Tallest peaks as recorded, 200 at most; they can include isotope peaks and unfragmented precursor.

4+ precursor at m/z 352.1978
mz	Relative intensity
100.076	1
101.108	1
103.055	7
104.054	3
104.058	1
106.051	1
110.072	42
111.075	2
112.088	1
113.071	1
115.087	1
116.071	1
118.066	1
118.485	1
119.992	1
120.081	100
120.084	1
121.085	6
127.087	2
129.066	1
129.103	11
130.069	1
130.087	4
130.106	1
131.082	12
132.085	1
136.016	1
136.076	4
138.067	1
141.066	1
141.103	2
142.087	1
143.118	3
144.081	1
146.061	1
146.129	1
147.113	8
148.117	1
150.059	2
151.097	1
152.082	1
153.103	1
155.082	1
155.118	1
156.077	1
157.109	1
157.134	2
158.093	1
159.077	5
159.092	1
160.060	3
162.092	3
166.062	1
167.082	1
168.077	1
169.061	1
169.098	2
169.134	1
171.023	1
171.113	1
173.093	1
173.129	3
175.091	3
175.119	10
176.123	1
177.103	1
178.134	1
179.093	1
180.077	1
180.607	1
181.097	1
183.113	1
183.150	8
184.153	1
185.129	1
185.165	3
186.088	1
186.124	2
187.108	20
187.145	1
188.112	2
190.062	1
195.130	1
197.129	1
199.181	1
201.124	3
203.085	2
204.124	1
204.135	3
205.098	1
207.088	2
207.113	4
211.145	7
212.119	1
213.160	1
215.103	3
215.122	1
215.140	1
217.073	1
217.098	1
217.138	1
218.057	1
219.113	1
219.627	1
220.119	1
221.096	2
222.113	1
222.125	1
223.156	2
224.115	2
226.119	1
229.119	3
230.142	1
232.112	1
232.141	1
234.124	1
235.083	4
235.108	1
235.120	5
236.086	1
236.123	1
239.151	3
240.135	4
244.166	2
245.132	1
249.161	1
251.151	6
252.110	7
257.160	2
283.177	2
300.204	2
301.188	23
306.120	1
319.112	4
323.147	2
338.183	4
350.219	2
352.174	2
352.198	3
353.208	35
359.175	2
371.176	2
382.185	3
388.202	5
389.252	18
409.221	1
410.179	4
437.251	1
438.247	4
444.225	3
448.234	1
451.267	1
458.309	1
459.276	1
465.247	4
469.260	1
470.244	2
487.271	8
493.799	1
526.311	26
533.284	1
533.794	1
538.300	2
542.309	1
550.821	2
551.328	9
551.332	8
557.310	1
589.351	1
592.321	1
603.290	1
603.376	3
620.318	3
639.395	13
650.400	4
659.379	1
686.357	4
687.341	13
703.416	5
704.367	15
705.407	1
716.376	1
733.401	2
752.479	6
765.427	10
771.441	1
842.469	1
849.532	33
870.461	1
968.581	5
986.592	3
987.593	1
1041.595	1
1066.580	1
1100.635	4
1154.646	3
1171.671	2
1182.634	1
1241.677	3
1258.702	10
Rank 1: FSANHPLLHLTR
Est. probability: 0.99
Modified residues: none | Calculated monoisotopic mass: 1404.7626 Da | Bonds covered: 10 of 11 | Measured neutral mass: 1404.762 Da | Order taken from the database: L10-T11
Fragment matches:
imm(H): 110.07
imm(H) isotope: 111.08
imm(R-NH3): 112.09
imm(F): 120.08
imm(F) isotope: 121.09
int(SA-CO): 131.08
int(SA-CO) isotope: 132.09
int(SA-H2O): 141.07
y1-H2O+: 157.11
y1-NH3+: 158.09
int(SA): 159.08
y1+: 175.12
y1+ isotope: 176.12
int(PL-CO): 183.15
int(PL-CO) isotope: 184.15
int(AN): 186.09
y3-H2O++: 186.12
int(LT-CO): 187.15
y3++: 195.13
int(LT-H2O): 197.13
a2+: 207.11
int(PL): 211.15
int(LT): 215.14
b2-H2O+: 217.10
int(LH-CO): 223.16
int(NH-CO): 224.12
b2+: 235.11
int(HP): 235.12
int(HP) isotope: 236.12
int(LH): 251.15
int(NH): 252.11
int(ANH): 323.15
precursor++++: 352.20
y3+: 389.25
int(SANH): 410.18
precursor+++: 469.26
y8++: 493.80
y4+: 526.31
y9-NH3++: 542.31
y9++: 550.82
y5+: 639.40
y6+: 752.48
y7+: 849.53
y8-H2O+: 968.58
y8+: 986.59
y8+ isotope: 987.59
y9+: 1100.64
y10-NH3+: 1154.65
y10+: 1171.67
y11-NH3+: 1241.68
y11+: 1258.70

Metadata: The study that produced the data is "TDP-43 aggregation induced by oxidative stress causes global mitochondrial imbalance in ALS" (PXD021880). Taxon: Mus musculus. Digestion: trypsin. Run on Q Exactive HF. The peak lists were processed by MaxQuant, which moves fragments of known charge to their 1+ m/z.